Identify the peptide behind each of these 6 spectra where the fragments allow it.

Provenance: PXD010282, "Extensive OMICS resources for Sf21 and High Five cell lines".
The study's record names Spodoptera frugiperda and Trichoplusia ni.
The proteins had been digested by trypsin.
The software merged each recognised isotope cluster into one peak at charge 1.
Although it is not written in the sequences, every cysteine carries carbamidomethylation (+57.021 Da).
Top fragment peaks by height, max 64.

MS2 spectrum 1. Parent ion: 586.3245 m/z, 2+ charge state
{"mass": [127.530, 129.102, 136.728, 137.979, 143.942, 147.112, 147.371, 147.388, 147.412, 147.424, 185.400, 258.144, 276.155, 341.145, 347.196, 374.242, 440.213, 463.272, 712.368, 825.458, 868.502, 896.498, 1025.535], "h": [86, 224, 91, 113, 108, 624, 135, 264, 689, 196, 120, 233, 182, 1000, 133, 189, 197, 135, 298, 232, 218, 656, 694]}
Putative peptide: RQLGEAGLAEK, probable
Molecular formula: C49H86N16O17
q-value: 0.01
From protein: Uncharacterized protein C05D11.1-like (LOC113501061, A0A7E5WAX2)
Location: 480-490
Fragment ions:
* 147.112 = y1
* 276.155 = y2
* 347.196 = y3
* 712.368 = b7
* 825.458 = b8
* 896.498 = b9
* 1025.535 = b10
* 129.102 = y1-H2O
* 258.144 = y2-H2O
* 868.502 = a9

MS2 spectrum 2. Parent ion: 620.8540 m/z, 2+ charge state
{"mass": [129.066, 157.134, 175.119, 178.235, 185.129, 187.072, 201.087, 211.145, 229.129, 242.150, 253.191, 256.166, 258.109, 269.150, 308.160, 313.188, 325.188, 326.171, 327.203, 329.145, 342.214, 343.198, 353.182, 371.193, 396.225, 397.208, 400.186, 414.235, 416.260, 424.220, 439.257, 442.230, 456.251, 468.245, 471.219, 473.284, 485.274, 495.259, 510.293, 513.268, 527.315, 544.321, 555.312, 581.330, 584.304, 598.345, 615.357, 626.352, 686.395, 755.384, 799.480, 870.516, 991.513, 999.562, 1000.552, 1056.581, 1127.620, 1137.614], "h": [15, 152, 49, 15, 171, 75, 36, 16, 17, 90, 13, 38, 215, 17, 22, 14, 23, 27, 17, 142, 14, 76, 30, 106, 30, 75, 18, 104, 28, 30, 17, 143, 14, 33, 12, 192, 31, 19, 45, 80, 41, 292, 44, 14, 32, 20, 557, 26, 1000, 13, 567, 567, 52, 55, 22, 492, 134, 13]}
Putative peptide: ALEAVAAQVAAAR, possible
Fragment ions:
* 175.119 = y1
* 615.357 = y6
* 686.395 = y7
* 1056.581 = y11
* 185.129 = b2
* 555.312 = b6
* 626.352 = b7
* 229.129 = y2-NH3
* 157.134 = a2
* 201.087 = EA internal
* 242.150 = AVA internal
* 313.188 = AVAA internal
* 371.193 = EAVA internal

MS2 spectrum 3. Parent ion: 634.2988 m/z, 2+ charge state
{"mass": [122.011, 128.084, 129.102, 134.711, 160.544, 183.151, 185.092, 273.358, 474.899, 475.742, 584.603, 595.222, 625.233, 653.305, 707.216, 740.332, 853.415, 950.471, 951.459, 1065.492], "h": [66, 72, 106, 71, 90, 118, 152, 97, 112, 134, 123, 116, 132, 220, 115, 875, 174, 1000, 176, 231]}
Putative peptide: TTDPLSSNNYR, confident
Molecular formula: C52H82N16O21
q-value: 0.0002
From protein: Uncharacterized protein LOC113503390 (LOC113503390, A0A7E5WL96)
Location: 1966-1976
Fragment ions:
* 653.305 = y5
* 740.332 = y6
* 853.415 = y7
* 950.471 = y8
* 475.742 = y8^2
* 1065.492 = y9
* 185.092 = b2-H2O

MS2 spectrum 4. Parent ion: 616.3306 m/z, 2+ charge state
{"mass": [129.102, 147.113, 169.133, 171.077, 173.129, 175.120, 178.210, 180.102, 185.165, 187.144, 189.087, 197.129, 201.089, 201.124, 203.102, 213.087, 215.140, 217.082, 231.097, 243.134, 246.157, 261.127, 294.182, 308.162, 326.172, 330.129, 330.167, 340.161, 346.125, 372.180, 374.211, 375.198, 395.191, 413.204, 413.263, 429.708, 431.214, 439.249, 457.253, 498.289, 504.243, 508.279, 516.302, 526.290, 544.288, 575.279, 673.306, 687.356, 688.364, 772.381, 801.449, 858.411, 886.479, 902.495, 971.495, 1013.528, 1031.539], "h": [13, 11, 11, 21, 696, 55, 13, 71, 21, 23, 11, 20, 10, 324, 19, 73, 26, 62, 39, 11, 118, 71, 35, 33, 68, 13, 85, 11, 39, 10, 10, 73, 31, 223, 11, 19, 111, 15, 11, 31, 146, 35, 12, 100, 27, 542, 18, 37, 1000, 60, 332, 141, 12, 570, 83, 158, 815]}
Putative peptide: SIETILAEEAR, confident
Molecular formula: C52H90N14O20
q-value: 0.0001
Fragment ions:
* 175.120 = y1
* 246.157 = y2
* 375.198 = y3
* 504.243 = y4
* 575.279 = y5
* 688.364 = y6
* 801.449 = y7
* 902.495 = y8
* 1031.539 = y9
* 201.124 = b2
* 330.167 = b3
* 431.214 = b4
* 1013.528 = y9-H2O
* 413.204 = b4-H2O
* 526.290 = b5-H2O
* 173.129 = a2
* 187.144 = TI-CO internal
* 197.129 = TI-H2O internal
* 201.089 = AE internal
* 203.102 = ET-CO internal
* 213.087 = ET-H2O internal
* 215.140 = TI internal
* 231.097 = ET internal
* 243.134 = IE internal
* 330.129 = AEE internal

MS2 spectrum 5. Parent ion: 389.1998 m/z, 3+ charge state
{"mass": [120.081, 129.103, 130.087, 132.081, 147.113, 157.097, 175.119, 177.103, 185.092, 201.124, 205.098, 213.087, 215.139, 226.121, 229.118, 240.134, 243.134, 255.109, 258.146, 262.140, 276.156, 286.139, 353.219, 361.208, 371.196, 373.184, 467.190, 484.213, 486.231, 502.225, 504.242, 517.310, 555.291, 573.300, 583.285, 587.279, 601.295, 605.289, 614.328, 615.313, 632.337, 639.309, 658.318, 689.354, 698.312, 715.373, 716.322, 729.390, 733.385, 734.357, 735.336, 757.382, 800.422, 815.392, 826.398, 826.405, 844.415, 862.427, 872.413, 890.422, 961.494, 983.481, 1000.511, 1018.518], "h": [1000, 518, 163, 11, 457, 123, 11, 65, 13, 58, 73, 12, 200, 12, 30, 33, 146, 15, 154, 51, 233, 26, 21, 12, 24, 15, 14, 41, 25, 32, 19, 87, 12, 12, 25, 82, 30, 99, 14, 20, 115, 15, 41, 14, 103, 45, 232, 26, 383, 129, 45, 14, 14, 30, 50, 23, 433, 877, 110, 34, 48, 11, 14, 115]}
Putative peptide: FGVETDRVDK, confident
Molecular formula: C50H80N14O18
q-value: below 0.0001
Fragment ions:
* 147.113 = y1
* 262.140 = y2
* 361.208 = y3
* 517.310 = y4
* 632.337 = y5
* 733.385 = y6
* 862.427 = y7
* 961.494 = y8
* 1018.518 = y9
* 205.098 = b2
* 129.103 = y1-H2O
* 130.087 = y1-NH3
* 614.328 = y5-H2O
* 615.313 = y5-NH3
* 715.373 = y6-H2O
* 844.415 = y7-H2O
* 1000.511 = y9-H2O
* 177.103 = a2
* 157.097 = GV internal
* 201.124 = VE-CO internal
* 229.118 = VE internal
* 286.139 = GVE internal
* 373.184 = TDR internal
* 486.231 = DRVD internal
* 502.225 = ETDR internal
* 120.081 = Imm-F

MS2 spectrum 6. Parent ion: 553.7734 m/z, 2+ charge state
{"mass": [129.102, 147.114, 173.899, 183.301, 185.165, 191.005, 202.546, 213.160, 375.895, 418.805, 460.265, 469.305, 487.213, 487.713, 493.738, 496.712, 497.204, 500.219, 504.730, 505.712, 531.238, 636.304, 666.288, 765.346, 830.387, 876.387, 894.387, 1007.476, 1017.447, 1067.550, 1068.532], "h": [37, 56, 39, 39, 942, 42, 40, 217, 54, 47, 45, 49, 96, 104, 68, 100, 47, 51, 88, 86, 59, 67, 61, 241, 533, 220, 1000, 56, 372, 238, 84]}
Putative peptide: VIEENM(ox)DIK, confident
Molecular formula: C46H79N11O18S
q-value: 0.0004
From protein: DnaJ homolog subfamily C member 25 homolog (LOC113499932, A0A7E5W6R0)
Location: 202-210
Fragment ions:
* 147.114 = y1
* 636.304 = y5
* 765.346 = y6
* 894.387 = y7
* 1007.476 = y8
* 213.160 = b2
* 129.102 = y1-H2O
* 830.387 = y7-CH4SO
* 876.387 = y7-H2O
* 185.165 = a2